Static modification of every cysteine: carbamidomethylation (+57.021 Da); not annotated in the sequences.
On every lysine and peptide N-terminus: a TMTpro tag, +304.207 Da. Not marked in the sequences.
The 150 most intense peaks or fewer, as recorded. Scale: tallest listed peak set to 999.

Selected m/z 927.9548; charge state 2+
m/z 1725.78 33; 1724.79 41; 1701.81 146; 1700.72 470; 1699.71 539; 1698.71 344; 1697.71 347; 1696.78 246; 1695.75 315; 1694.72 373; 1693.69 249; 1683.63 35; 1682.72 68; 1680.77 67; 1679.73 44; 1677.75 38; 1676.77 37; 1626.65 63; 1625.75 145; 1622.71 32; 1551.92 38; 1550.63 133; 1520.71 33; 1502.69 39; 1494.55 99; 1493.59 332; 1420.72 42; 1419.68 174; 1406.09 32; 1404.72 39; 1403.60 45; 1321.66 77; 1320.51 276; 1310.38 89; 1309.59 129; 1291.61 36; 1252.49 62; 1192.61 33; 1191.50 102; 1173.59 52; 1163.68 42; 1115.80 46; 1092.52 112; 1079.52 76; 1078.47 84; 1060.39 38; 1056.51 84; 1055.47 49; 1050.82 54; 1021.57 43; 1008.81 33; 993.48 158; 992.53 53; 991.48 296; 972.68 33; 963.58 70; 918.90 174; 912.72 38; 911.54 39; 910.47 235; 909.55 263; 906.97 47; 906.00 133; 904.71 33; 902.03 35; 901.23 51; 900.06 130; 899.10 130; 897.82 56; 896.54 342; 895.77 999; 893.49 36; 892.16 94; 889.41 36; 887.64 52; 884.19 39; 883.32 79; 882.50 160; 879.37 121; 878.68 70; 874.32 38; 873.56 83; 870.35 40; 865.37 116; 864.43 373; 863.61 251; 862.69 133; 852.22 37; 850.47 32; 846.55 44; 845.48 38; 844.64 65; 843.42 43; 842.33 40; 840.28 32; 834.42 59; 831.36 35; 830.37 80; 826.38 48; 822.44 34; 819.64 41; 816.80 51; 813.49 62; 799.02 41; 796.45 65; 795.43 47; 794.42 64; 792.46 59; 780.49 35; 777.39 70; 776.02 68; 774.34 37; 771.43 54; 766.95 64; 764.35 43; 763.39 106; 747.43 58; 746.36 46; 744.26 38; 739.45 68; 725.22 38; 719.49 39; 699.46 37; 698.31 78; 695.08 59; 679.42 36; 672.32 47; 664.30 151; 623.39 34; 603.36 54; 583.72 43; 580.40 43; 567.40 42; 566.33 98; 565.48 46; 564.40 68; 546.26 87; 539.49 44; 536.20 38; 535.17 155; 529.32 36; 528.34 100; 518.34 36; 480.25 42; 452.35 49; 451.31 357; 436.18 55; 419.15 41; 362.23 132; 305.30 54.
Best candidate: GPSGCVESLEVTCR
Probability: 99%
Chemical formula: C69[13C]7H128N20[15N]2O27S2; Backbone bonds with an ion: 12 of 13; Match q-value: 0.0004; Source protein: Glutamine--tRNA ligase (QARS1, P47897); Location: 653-666; Protein's organism: Homo sapiens; Neutral mass: 1853.895 Da; Order not shown by the fragments: P2-S3
Ion assignments: b1 = 362.23, y3-NH3 = 419.15, y3 = 436.18, a3 = 518.34, b3-H2O = 528.34, y4 = 535.17, y4 13C = 536.20, b3 = 546.26, b4 = 603.36, y5 = 664.30, b5 = 763.39, b5 13C = 764.35, y6 = 777.39, a6 = 834.42, y7 = 864.43, y7 13C = 865.37, prec-H2O^2 = 918.90, b7 = 991.48, b7 13C = 992.53, y8 = 993.48, b8-H2O = 1060.39, b8 = 1078.47, y9 = 1092.52, b9-H2O = 1173.59, b9 = 1191.50, b9 13C = 1192.61, y10 = 1252.49, y11-H2O = 1291.61, y11 = 1309.59, b10 = 1320.51, b10 13C = 1321.66, b11 = 1419.68, b11 13C = 1420.72, y13 = 1493.59, y13 13C = 1494.55, b12-H2O = 1502.69, b12 = 1520.71, b13 = 1680.77

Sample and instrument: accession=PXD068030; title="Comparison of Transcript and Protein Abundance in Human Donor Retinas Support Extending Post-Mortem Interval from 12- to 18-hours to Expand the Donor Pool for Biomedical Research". Derived from Homo sapiens. Experimental condition: material: retina (macular punch inferior to fovea); mixed in multiplex: post-mortem interval 12 h and 18 h, 7 donors; fraction: high pH fraction 20% acetonitrile. Protease for the digest: trypsin. Instrument: Orbitrap Eclipse, CID. Fragment masses are of low resolution, good to about 0.5 m/z.